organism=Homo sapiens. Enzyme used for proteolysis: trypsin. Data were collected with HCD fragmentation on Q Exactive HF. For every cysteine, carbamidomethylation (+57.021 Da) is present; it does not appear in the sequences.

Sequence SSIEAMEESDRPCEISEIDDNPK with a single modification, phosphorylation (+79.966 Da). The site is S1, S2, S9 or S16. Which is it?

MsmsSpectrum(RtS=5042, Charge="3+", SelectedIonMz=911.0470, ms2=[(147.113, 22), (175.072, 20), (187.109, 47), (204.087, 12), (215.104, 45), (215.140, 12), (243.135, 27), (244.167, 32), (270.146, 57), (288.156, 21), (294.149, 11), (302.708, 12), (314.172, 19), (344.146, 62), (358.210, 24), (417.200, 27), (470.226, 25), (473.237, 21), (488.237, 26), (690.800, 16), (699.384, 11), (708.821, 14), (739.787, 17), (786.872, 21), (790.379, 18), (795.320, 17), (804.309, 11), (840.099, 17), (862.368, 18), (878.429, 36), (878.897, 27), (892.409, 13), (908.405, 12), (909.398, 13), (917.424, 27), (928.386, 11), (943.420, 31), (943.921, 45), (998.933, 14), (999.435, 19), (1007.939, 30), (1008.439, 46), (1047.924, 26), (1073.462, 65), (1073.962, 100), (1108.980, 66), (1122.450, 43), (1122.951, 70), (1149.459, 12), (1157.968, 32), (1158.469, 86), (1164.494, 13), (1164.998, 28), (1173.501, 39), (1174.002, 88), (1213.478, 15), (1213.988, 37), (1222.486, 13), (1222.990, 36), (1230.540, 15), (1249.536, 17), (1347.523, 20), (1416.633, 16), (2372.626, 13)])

For b4 at 417.200, y18++ at 1122.450 and y19++ at 1157.968, S9 gives a match and placement on S2 gives none. y13++ at 786.872, y8 at 917.424 and y12 at 1416.633 can be matched with the modification on S9, but not with it on S16. The ion evidence from b4 at 417.200, y18++ at 1122.450 and y19++ at 1157.968 matches a modified S9 and not a modification on S1. site: S9 | peptide: SSIEAMEES[Phospho]DRPCEISEIDDNPK.

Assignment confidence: 99%
Peak labels: 147.113: y1, 175.072: b2, 215.140: int IE-CO, 243.135: int IE, 244.167: y2, 270.146: b3-H2O, 288.156: b3, 314.172: int IEA, 344.146: int IDD, 358.210: y3, 417.200: b4, 470.226: b5-H2O, 473.237: y4, 488.237: b5, 708.821: y12++, 786.872: y13++, 878.897: y15-H3PO4++, 917.424: y8, 943.420: y16-H3PO4++, 943.921: y16-H3PO4++ isotope, 1007.939: y17-H3PO4++, 1008.439: y17-H3PO4++ isotope, 1047.924: y17-H2O++, 1073.462: y18-H3PO4++, 1073.962: y18-H3PO4++ isotope, 1108.980: y19-H3PO4++, 1122.450: y18++, 1122.951: y18++ isotope, 1149.459: y19-NH3++, 1157.968: y19++, 1158.469: y19++ isotope, 1173.501: y20-H3PO4++, 1174.002: y20-H3PO4++ isotope, 1213.478: y20-H2O++, 1213.988: y20-H2O++ isotope, 1222.486: y20++, 1222.990: y20++ isotope, 1416.633: y12